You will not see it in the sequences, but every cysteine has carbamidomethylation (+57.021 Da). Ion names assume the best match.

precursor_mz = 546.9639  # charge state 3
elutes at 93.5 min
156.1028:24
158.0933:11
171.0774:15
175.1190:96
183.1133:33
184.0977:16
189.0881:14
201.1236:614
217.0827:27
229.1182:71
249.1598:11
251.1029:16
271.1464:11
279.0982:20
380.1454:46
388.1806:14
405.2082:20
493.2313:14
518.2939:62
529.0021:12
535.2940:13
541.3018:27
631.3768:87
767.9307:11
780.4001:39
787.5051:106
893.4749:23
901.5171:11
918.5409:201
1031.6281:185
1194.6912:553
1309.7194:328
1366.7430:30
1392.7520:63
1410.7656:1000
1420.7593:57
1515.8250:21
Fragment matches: 175.1190 (y1); 405.2082 (y3); 518.2939 (y4); 631.3768 (y5); 787.5051 (y6); 918.5409 (y7); 1031.6281 (y8); 1194.6912 (y9); 1309.7194 (y10); 1410.7656 (y11); 229.1182 (b2); 158.0933 (y1-NH3); 388.1806 (y3-NH3); 901.5171 (y7-NH3); 1392.7520 (y11-H2O); 201.1236 (a2); 189.0881 (TD-CO internal); 217.0827 (TD internal); 251.1029 (DY-CO internal); 279.0982 (DY internal); 380.1454 (TDY internal); 493.2313 (LTDY internal)
Potential peptides:
  DLTDYLMK(+28.03)ILTER - very likely, 90%
PTMs: dimethylation on K8
Mass error: +0.0 ppm
Cleavages seen: 10 of 12
Residues whose order the peaks leave open: D1-L2, T11-E12

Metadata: Sample species: Homo sapiens. Recorded for this sample: material: kidney allograft glomeruli (laser-microdissected, FFPE). The digesting enzyme was trypsin. What were the spectra measured on? Q Exactive.